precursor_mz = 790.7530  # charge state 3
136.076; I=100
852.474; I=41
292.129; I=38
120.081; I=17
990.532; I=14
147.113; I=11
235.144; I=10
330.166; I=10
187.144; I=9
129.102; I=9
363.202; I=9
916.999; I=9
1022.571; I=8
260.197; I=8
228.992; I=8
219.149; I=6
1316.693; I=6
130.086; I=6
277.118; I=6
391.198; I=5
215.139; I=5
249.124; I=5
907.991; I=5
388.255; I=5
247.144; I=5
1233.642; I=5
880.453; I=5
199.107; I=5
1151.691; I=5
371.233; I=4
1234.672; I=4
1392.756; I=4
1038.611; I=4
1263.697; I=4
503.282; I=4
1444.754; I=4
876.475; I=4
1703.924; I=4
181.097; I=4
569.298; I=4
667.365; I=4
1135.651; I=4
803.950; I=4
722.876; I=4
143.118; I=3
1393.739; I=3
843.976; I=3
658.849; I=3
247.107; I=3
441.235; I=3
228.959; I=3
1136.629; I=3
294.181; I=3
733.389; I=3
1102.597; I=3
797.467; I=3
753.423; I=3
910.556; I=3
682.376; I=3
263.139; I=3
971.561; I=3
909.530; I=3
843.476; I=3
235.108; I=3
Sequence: AGYVFEPTLEQIK(me)FMVDQLK
Match probability: 90%
Mods: methylation on K13 | Formula: C111H172N24O31S | Calculated mass: 2369.2341 Da | Error: +1.3 ppm | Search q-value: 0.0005 | Neutral mass: 2369.237 Da | Residues the ladder does not order: A1-Y3, E10-Q11, M15-V16
Assigned peaks:
imm. F: 120.081
y1-H2O: 129.102
y1-NH3: 130.086
imm. Y: 136.076
y1: 147.113
int PT-H2O: 181.097
int TL-CO: 187.144
int PT: 199.107
int TL: 215.139
int VF-CO: 219.149
int YV-CO: 235.144
int VF: 247.144
int FE-CO: 249.124
y2: 260.197
int YV: 263.139
int FE: 277.118
b3: 292.129
a4: 363.202
y3-NH3: 371.233
y3: 388.255
b4: 391.198
int EPTL: 441.235
y4: 503.282
int PTLEQI: 682.376
y6: 733.389
y12++: 753.423
y13++: 803.950
y14-H2O++: 843.476
y14-H2O++ isotope: 843.976
y14++: 852.474
y7: 880.453
y15-H2O++: 907.991
y15++: 916.999
y16++: 990.532
y8: 1022.571
y9: 1135.651
y11: 1392.756

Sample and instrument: The sample: organism: Metallosphaera javensis; material: whole cells; treatment: none (host monoculture). Proteins were digested with trypsin. Fragmentation by HCD; spectra measured on Orbitrap Exploris 480.